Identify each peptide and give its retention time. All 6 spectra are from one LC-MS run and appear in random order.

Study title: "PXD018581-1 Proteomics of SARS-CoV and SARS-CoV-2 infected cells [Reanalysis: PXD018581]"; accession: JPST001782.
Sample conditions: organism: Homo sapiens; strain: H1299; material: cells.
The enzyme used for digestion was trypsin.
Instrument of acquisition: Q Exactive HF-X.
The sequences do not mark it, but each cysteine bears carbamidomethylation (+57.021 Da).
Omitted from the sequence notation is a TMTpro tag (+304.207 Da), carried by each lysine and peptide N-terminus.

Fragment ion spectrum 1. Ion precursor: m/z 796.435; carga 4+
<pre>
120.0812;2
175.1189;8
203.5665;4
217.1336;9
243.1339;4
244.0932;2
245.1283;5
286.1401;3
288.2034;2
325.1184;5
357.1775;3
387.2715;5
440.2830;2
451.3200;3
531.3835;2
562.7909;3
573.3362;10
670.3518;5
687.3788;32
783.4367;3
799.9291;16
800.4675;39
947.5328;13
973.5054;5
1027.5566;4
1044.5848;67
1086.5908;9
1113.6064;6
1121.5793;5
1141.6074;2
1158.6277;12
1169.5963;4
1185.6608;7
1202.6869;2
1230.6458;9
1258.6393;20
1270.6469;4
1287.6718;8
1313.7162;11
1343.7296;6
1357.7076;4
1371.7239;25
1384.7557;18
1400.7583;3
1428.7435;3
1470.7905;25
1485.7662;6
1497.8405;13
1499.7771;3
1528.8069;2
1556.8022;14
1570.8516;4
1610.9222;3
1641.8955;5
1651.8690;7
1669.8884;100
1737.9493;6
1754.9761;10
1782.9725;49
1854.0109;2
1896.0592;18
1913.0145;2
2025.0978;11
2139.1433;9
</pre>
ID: LGDPAEYAHLVQAIIENPFLNGEVIR
Match confidence: very high
Ion assignments:
<pre>
120.0812;2 <F immonium>
175.1189;8 <y1>
203.5665;4 <?>
217.1336;9 <int. PF-CO>
243.1339;4 <int. IE>
244.0932;2 <int. EN>
245.1283;5 <int. PF>
286.1401;3 <int. GEV>
288.2034;2 <y2>
325.1184;5 <?>
357.1775;3 <int. IEN>
387.2715;5 <y3>
440.2830;2 <?>
451.3200;3 <?>
531.3835;2 <?>
562.7909;3 <?>
573.3362;10 <y5>
670.3518;5 <y6-NH3>
687.3788;32 <y6>
783.4367;3 <y7-NH3>
799.9291;16 <b12²⁺>
800.4675;39 <y7>
947.5328;13 <y8>
973.5054;5 <?>
1027.5566;4 <y9-NH3>
1044.5848;67 <y9>
1086.5908;9 <?>
1113.6064;6 <?>
1121.5793;5 <b8>
1141.6074;2 <y10-NH3>
1158.6277;12 <y10>
1169.5963;4 <?>
1185.6608;7 <?>
1202.6869;2 <?>
1230.6458;9 <a9>
1258.6393;20 <b9>
1270.6469;4 <y11-NH3>
1287.6718;8 <y11>
1313.7162;11 <?>
1343.7296;6 <a10>
1357.7076;4 <?>
1371.7239;25 <b10>
1384.7557;18 <?>
1400.7583;3 <y12>
1428.7435;3 <?>
1470.7905;25 <b11>
1485.7662;6 <?>
1497.8405;13 <?>
1499.7771;3 <?>
1528.8069;2 <?>
1556.8022;14 <?>
1570.8516;4 <?>
1610.9222;3 <?>
1641.8955;5 <a13>
1651.8690;7 <b13-H2O>
1669.8884;100 <b13>
1737.9493;6 <?>
1754.9761;10 <a14>
1782.9725;49 <b14>
1854.0109;2 <?>
1896.0592;18 <b15>
1913.0145;2 <?>
2025.0978;11 <b16>
2139.1433;9 <b17>
</pre>
Elution time: 96.3 minutes

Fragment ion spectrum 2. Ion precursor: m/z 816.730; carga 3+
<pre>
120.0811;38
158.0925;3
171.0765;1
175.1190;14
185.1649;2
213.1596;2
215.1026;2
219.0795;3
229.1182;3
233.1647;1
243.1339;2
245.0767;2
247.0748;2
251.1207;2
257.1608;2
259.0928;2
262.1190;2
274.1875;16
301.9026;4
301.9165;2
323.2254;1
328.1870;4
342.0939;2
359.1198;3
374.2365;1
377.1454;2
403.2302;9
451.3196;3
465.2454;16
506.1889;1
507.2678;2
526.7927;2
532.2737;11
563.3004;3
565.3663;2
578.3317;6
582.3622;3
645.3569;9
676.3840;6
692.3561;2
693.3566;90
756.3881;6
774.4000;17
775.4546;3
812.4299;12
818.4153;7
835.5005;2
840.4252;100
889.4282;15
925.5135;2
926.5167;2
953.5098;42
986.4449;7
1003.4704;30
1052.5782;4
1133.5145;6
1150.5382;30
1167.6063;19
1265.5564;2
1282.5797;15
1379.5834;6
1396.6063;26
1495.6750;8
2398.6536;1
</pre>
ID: CLDFLVDMFNDEIEEVR
Match confidence: very high
Ion assignments:
<pre>
120.0811;38 <F immonium>
158.0925;3 <y1-NH3>
171.0765;1 <?>
175.1190;14 <y1>
185.1649;2 <int. LV-CO>
213.1596;2 <int. LV>
215.1026;2 <int. VD>
219.0795;3 <int. DM-CO>
229.1182;3 <int. LD>
233.1647;1 <?>
243.1339;2 <int. EI>
245.0767;2 <int. DE>
247.0748;2 <int. DM>
251.1207;2 <?>
257.1608;2 <y2-NH3>
259.0928;2 <int. EE>
262.1190;2 <int. FN>
274.1875;16 <y2>
301.9026;4 <?>
301.9165;2 <?>
323.2254;1 <?>
328.1870;4 <int. LVD>
342.0939;2 <?>
359.1198;3 <int. NDE>
374.2365;1 <?>
377.1454;2 <int. FND>
403.2302;9 <y3>
451.3196;3 <?>
465.2454;16 <b1>
506.1889;1 <int. FNDE>
507.2678;2 <?>
526.7927;2 <?>
532.2737;11 <y4>
563.3004;3 <?>
565.3663;2 <?>
578.3317;6 <b2>
582.3622;3 <?>
645.3569;9 <y5>
676.3840;6 <?>
692.3561;2 <?>
693.3566;90 <b3>
756.3881;6 <y6-H2O>
774.4000;17 <y6>
775.4546;3 <?>
812.4299;12 <a4>
818.4153;7 <?>
835.5005;2 <?>
840.4252;100 <b4>
889.4282;15 <y7>
925.5135;2 <a5>
926.5167;2 <a5+i>
953.5098;42 <b5>
986.4449;7 <y8-NH3>
1003.4704;30 <y8>
1052.5782;4 <b6>
1133.5145;6 <y9-NH3>
1150.5382;30 <y9>
1167.6063;19 <b7>
1265.5564;2 <?>
1282.5797;15 <?>
1379.5834;6 <y11-NH3>
1396.6063;26 <y11>
1495.6750;8 <y12>
2398.6536;1 <?>
</pre>
Elution time: 98.2 minutes

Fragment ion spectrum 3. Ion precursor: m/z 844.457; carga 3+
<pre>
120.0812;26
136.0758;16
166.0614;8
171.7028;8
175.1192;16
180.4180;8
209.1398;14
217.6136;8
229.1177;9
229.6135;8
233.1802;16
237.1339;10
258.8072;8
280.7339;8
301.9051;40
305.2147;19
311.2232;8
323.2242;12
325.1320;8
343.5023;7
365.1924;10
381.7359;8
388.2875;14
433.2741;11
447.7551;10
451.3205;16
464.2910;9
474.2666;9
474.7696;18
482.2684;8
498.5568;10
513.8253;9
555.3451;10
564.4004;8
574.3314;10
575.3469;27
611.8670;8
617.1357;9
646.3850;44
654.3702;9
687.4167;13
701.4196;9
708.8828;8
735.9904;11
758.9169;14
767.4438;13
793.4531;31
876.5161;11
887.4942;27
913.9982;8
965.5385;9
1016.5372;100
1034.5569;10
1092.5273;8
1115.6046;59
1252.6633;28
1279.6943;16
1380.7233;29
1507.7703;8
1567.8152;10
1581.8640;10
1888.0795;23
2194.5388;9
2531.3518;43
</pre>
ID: QAAAFTASVQHVEAELSAQIR
Match confidence: very high
Ion assignments:
<pre>
120.0812;26 <F immonium>
136.0758;16 <?>
166.0614;8 <?>
171.7028;8 <?>
175.1192;16 <y1>
180.4180;8 <?>
209.1398;14 <int. HV-CO>
217.6136;8 <?>
229.1177;9 <int. VE>
229.6135;8 <?>
233.1802;16 <?>
237.1339;10 <int. HV>
258.8072;8 <?>
280.7339;8 <?>
301.9051;40 <?>
305.2147;19 <tag ion>
311.2232;8 <?>
323.2242;12 <?>
325.1320;8 <?>
343.5023;7 <?>
365.1924;10 <int. VQH>
381.7359;8 <?>
388.2875;14 <?>
433.2741;11 <b1>
447.7551;10 <?>
451.3205;16 <?>
464.2910;9 <?>
474.2666;9 <?>
474.7696;18 <?>
482.2684;8 <?>
498.5568;10 <?>
513.8253;9 <?>
555.3451;10 <?>
564.4004;8 <?>
574.3314;10 <y5>
575.3469;27 <b3>
611.8670;8 <?>
617.1357;9 <?>
646.3850;44 <b4>
654.3702;9 <?>
687.4167;13 <y6>
701.4196;9 <?>
708.8828;8 <b11²⁺>
735.9904;11 <?>
758.9169;14 <?>
767.4438;13 <?>
793.4531;31 <b5>
876.5161;11 <?>
887.4942;27 <y8>
913.9982;8 <?>
965.5385;9 <b7>
1016.5372;100 <y9>
1034.5569;10 <b8-H2O>
1092.5273;8 <?>
1115.6046;59 <y10>
1252.6633;28 <y11>
1279.6943;16 <b10>
1380.7233;29 <y12>
1507.7703;8 <?>
1567.8152;10 <?>
1581.8640;10 <?>
1888.0795;23 <?>
2194.5388;9 <?>
2531.3518;43 <precursor>
</pre>
Elution time: 89.2 minutes

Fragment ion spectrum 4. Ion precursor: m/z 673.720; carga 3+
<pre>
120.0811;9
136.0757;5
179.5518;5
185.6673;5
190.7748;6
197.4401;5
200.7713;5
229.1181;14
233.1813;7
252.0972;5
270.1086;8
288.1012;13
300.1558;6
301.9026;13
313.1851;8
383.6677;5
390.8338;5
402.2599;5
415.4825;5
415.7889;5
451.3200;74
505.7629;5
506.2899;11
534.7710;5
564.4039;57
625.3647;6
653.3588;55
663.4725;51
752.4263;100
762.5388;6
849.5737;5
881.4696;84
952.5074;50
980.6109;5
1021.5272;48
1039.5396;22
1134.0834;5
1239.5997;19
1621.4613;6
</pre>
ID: NSFVEASMSVVLK
Match confidence: very high
Ion assignments:
<pre>
120.0811;9 <F immonium>
136.0757;5 <?>
179.5518;5 <?>
185.6673;5 <?>
190.7748;6 <?>
197.4401;5 <?>
200.7713;5 <?>
229.1181;14 <int. VE>
233.1813;7 <?>
252.0972;5 <?>
270.1086;8 <?>
288.1012;13 <?>
300.1558;6 <int. VEA>
301.9026;13 <?>
313.1851;8 <?>
383.6677;5 <?>
390.8338;5 <?>
402.2599;5 <?>
415.4825;5 <?>
415.7889;5 <?>
451.3200;74 <y1>
505.7629;5 <?>
506.2899;11 <b2>
534.7710;5 <?>
564.4039;57 <y2>
625.3647;6 <a3>
653.3588;55 <b3>
663.4725;51 <y3>
752.4263;100 <b4>
762.5388;6 <y4>
849.5737;5 <y5>
881.4696;84 <b5>
952.5074;50 <b6>
980.6109;5 <y6>
1021.5272;48 <b7-H2O>
1039.5396;22 <b7>
1134.0834;5 <?>
1239.5997;19 <b9-H2O>
1621.4613;6 <?>
</pre>
Elution time: 88.4 minutes

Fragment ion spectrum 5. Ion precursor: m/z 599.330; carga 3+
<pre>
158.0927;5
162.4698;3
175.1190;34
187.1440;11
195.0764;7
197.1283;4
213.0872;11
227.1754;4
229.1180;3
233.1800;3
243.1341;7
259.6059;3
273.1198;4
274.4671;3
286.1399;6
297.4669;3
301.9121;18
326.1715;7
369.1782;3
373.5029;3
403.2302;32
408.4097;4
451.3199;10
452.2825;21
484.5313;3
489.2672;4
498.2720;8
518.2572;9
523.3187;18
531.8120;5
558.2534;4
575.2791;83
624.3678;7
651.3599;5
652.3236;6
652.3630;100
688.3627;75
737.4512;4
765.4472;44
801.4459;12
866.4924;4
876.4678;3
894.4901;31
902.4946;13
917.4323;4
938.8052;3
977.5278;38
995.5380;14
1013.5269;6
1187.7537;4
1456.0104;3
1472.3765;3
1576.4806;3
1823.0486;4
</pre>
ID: FAELETILGDIDR
Match confidence: very high
Ion assignments:
<pre>
158.0927;5 <y1-NH3>
162.4698;3 <?>
175.1190;34 <y1>
187.1440;11 <?>
195.0764;7 <?>
197.1283;4 <?>
213.0872;11 <?>
227.1754;4 <int. IL>
229.1180;3 <int. DI>
233.1800;3 <?>
243.1341;7 <int. EL>
259.6059;3 <?>
273.1198;4 <y2-NH3>
274.4671;3 <?>
286.1399;6 <int. LGD>
297.4669;3 <?>
301.9121;18 <?>
326.1715;7 <?>
369.1782;3 <?>
373.5029;3 <?>
403.2302;32 <y3>
408.4097;4 <?>
451.3199;10 <?>
452.2825;21 <b1>
484.5313;3 <?>
489.2672;4 <?>
498.2720;8 <?>
518.2572;9 <y4>
523.3187;18 <b2>
531.8120;5 <?>
558.2534;4 <y5-NH3>
575.2791;83 <y5>
624.3678;7 <a3>
651.3599;5 <?>
652.3236;6 <?>
652.3630;100 <b3>
688.3627;75 <y6>
737.4512;4 <a4>
765.4472;44 <b4>
801.4459;12 <y7>
866.4924;4 <a5>
876.4678;3 <?>
894.4901;31 <b5>
902.4946;13 <y8>
917.4323;4 <?>
938.8052;3 <?>
977.5278;38 <b6-H2O>
995.5380;14 <b6>
1013.5269;6 <y9-H2O>
1187.7537;4 <?>
1456.0104;3 <?>
1472.3765;3 <?>
1576.4806;3 <?>
1823.0486;4 <?>
</pre>
Elution time: 96.9 minutes

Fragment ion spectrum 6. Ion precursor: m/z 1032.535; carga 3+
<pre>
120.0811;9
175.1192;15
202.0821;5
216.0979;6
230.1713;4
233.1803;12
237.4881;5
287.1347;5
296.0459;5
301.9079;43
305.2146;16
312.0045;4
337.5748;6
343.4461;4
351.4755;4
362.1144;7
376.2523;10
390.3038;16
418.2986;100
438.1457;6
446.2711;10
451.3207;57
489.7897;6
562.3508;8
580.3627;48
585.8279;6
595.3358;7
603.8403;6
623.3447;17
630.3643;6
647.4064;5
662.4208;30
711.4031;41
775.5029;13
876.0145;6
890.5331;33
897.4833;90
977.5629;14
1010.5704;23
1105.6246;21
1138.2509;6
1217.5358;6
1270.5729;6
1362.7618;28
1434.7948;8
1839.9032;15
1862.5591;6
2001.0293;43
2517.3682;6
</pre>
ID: LPFLDSQTGVAQSNCYIWMEK
Match confidence: very high
Ion assignments:
<pre>
120.0811;9 <F immonium>
175.1192;15 <?>
202.0821;5 <int. SN>
216.0979;6 <int. SQ>
230.1713;4 <?>
233.1803;12 <?>
237.4881;5 <?>
287.1347;5 <int. QTG>
296.0459;5 <?>
301.9079;43 <?>
305.2146;16 <tag ion>
312.0045;4 <?>
337.5748;6 <?>
343.4461;4 <?>
351.4755;4 <?>
362.1144;7 <int. SNC>
376.2523;10 <?>
390.3038;16 <a1>
418.2986;100 <b1>
438.1457;6 <int. NCY>
446.2711;10 <?>
451.3207;57 <y1>
489.7897;6 <?>
562.3508;8 <y2-H2O>
580.3627;48 <y2>
585.8279;6 <?>
595.3358;7 <?>
603.8403;6 <?>
623.3447;17 <?>
630.3643;6 <?>
647.4064;5 <?>
662.4208;30 <b3>
711.4031;41 <y3>
775.5029;13 <b4>
876.0145;6 <?>
890.5331;33 <b5>
897.4833;90 <y4>
977.5629;14 <b6>
1010.5704;23 <y5>
1105.6246;21 <b7>
1138.2509;6 <?>
1217.5358;6 <?>
1270.5729;6 <?>
1362.7618;28 <b10>
1434.7948;8 <?>
1839.9032;15 <?>
1862.5591;6 <?>
2001.0293;43 <?>
2517.3682;6 <?>
</pre>
Elution time: 94.3 minutes